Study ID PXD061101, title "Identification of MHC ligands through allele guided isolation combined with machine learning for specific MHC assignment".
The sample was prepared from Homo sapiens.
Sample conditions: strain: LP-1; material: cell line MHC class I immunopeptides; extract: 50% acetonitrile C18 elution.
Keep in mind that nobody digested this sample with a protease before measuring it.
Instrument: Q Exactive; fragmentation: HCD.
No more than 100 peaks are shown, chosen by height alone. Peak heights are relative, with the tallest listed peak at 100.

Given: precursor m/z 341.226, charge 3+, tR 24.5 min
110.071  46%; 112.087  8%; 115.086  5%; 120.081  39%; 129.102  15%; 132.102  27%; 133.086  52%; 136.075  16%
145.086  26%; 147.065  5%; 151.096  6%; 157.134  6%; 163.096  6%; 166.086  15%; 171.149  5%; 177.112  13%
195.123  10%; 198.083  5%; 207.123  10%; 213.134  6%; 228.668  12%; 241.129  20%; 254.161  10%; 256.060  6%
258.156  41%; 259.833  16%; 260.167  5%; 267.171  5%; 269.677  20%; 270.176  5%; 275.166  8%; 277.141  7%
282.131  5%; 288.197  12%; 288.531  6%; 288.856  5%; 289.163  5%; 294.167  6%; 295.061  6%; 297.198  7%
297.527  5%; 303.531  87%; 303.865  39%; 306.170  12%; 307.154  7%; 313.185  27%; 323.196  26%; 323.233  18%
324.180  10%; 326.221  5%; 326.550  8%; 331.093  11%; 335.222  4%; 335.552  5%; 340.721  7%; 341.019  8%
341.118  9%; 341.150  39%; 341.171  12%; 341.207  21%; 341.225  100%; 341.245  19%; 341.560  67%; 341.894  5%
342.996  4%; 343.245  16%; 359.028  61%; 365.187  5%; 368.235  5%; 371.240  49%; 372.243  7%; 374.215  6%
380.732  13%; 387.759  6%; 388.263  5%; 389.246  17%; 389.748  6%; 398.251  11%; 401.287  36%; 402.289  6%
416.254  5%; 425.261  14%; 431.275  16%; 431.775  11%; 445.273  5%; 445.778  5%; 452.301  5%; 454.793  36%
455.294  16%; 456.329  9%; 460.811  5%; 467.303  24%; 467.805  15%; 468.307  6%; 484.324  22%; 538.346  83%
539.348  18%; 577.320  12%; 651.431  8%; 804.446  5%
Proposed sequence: TRIIHRLL 0.99
Modifications: none; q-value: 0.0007; Species: Homo sapiens; Neutral mass: 1020.656 Da
Identified fragments: parent^3 = 341.225 | y4 = 538.346 | parent^3 M+1 = 341.560 | b3 = 371.240 | immonium H = 110.071 | b2 = 258.156 | y3 = 401.287 | y1 = 132.102 | b4 = 484.324 | y4^2 = 269.677 | b2-NH3 = 241.129 | y4 M+1 = 539.348 | b6^2 = 389.246 | a3 = 343.245 | b6-NH3^2 = 380.732 | a4 = 456.329 | y5 = 651.431 | immonium R-NH3 = 112.087 | b3 M+1 = 372.243 | b6^2 M+1 = 389.748 | y3 M+1 = 402.289 | y7^2 = 460.811 | y5^2 = 326.221 | parent^3 M+2 = 341.894 | y4^2 M+1 = 270.176 | parent-NH3^3 = 335.552 | y7-NH3^2 = 452.301 | parent-H2O^3 = 335.222